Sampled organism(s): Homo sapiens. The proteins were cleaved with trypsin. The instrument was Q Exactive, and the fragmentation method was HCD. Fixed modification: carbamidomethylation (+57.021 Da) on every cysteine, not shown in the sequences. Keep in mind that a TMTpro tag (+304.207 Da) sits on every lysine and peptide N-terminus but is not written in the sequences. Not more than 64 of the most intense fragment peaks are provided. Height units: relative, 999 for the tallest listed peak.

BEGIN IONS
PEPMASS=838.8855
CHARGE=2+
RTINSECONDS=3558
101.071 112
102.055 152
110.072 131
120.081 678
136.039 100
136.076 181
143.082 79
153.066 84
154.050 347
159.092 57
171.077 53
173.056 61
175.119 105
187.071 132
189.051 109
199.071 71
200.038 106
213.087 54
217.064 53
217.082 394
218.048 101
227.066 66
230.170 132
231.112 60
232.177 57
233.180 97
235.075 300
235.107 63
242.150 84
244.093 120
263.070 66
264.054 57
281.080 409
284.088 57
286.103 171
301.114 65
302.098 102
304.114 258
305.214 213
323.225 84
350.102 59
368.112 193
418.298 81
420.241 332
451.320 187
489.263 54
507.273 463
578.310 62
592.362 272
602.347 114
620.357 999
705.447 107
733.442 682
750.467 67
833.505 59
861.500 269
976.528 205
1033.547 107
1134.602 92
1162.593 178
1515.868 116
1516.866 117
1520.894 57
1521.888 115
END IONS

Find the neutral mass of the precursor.
Neutral mass = 2 × (m/z − 1.00728) = 1675.756 Da.

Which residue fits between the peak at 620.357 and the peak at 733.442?
The match is leucine or isoleucine (L/I): gap 113.085, residue mass 113.084.

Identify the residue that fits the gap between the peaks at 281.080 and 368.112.
Difference 87.032, in line with serine (S) (residue mass 87.032).

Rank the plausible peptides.
DSLLQDGEFSM(ox)D
Confidence in the match: confident

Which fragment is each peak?
620.36: b3
733.44: b4
120.08: immonium F
507.27: b2
281.08: y2
217.08: y2-64
420.24: b1
235.08: internal SM(ox)
592.36: a3
861.50: b5
304.11: y3-64
305.21: cleaved tag
976.53: b6
368.11: y3
1162.59: b8
102.06: immonium E
187.07: internal GE
244.09: internal QD
602.35: b3-18
101.07: immonium Q
1033.55: b7
705.45: a4
302.10: internal DGE
1134.60: a8
242.15: internal LQ
263.07: y2-18
301.11: internal QDG
235.11: internal FS
173.06: internal DG
833.51: a5
350.10: y3-18
284.09: internal DGE-18
489.26: b2-18
217.06: internal SM(ox)-18

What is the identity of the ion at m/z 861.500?
mz=861.500; ion=b5; description=the first 5 residues (DSLLQ), charge 1+